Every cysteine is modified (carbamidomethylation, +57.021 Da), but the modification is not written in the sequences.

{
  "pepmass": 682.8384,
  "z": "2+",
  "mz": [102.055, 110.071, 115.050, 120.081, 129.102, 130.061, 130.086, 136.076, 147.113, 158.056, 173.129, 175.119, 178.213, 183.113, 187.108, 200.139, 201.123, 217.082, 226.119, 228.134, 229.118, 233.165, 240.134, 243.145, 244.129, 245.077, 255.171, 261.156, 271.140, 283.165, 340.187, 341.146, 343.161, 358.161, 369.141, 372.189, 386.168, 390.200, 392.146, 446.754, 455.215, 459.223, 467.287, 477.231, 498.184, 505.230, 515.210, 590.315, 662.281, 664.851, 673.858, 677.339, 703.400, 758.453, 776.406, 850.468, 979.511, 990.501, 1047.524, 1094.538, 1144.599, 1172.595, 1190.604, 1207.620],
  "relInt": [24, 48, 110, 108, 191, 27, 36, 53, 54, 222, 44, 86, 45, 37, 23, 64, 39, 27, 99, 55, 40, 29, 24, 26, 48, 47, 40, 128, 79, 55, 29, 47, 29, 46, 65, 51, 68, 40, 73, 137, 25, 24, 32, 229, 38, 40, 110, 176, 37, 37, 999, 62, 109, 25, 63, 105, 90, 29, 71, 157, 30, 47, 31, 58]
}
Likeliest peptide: [Acetyl]-N[Deamidated]LDEFILSENK (prob. 90%)
Chemical formula: C60H93N13O23; Calculated monoisotopic mass: 1363.6507 Da; Precursor error: +8.4 ppm; Explained intensity: 36%; Residues whose order the peaks leave open: none
Marked peaks: 147.113 y1, 261.156 y2, 390.200 y3, 477.231 y4, 590.315 y5, 703.400 y6, 850.468 y7, 979.511 y8, 1094.538 y9, 1207.620 y10, 129.102 y1-H2O, 130.086 y1-NH3, 243.145 y2-H2O, 244.129 y2-NH3, 372.189 y3-H2O, 459.223 y4-H2O, 1190.604 y10-NH3, 358.161 a3, 392.146 internal-DEF, 505.230 internal-LDEF, 102.055 imm(E), 120.081 imm(F)

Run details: Source species: Borreliella burgdorferi. Experimental condition: run type: fraction series; strain: B31-5A4; extract: total proteome, high pH reversed-phase fractionation; fraction: fraction 9.